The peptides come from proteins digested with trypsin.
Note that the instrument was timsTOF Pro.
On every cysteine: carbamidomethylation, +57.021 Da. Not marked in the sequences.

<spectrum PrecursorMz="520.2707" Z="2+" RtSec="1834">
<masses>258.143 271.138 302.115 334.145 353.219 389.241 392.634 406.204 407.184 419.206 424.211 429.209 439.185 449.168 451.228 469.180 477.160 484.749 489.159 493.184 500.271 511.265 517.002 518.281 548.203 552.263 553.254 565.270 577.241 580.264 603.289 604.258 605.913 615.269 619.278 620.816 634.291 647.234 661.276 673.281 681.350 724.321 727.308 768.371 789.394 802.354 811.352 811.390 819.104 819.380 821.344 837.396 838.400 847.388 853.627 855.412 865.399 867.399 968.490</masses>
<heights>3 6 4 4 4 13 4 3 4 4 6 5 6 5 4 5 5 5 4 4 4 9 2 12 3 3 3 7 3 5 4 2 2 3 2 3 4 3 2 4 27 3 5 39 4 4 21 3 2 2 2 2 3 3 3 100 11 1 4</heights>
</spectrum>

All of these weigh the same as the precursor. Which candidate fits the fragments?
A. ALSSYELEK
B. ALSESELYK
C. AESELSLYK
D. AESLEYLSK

Answer: A
Count of matched b and y ions: 7 for A, 4 for B, 2 for C and 2 for D.

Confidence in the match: very high
Labelled peaks:
855.41  y7
768.37  y6
681.35  y5
389.24  y3
518.28  y4
511.27  p-H2O^2+
484.75  y8^2+
419.21  y7-H2O^2+
968.49  y8
500.27  y4-H2O
258.14  y2-H2O
837.40  y7-H2O